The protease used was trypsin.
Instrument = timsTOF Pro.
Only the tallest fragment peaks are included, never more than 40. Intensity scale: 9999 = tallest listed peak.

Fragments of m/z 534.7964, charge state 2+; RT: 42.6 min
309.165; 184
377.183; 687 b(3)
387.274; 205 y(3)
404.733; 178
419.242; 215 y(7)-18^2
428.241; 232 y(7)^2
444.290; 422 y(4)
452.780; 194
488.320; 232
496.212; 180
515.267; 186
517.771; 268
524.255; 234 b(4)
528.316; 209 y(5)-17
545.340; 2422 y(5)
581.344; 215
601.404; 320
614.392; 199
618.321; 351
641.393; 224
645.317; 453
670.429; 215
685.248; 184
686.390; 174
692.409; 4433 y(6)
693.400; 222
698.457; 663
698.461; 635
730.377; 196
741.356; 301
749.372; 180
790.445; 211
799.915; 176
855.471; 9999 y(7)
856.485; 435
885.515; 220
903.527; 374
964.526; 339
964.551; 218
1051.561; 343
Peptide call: NVYFTGIVR, probability 0.99
Modified residues: none | Monoisotopic mass: 1067.5764 Da | Mass error: +1.7 ppm | Bond coverage: 5 of 8 | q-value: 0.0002 | Precursor neutral mass: 1067.578 Da